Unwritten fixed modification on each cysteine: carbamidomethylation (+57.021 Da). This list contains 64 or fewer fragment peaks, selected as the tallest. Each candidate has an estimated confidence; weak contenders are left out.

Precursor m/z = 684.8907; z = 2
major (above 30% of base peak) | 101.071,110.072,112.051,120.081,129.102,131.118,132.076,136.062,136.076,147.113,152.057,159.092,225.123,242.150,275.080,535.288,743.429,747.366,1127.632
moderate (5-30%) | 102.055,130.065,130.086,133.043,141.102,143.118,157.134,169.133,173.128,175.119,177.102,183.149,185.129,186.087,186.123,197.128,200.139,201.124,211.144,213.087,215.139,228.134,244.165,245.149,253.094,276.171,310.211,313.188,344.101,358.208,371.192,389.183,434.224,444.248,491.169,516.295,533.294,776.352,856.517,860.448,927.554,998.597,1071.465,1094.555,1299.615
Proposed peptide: LQQ[+0.9840]AALPIVSEAK (prob. 99%)
PTMs: deamidation on Q3 | Theoretical neutral mass: 1367.7660 Da | Cleavages seen: 8 of 12 | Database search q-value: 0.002 | Observed mass: 1367.767 Da
Fragment annotation:
m/z 147.11: y1
m/z 434.22: y4
m/z 533.29: y5
m/z 743.43: y7
m/z 856.52: y8
m/z 927.55: y9
m/z 998.60: y10
m/z 1127.63: y11
m/z 242.15: b2
m/z 371.19: b3
m/z 129.10: y1-18
m/z 130.09: y1-17
m/z 200.14: y2-18
m/z 201.12: y2-17
m/z 225.12: b2-17
m/z 310.21: int. PIV
m/z 101.07: imm. Q
m/z 102.06: imm. E

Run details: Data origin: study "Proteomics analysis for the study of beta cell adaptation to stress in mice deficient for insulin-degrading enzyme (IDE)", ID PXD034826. The sample is from Mus musculus. enzyme=trypsin. The instrument used was timsTOF. Where isotope peaks gave a fragment's charge, it was converted to its singly charged m/z.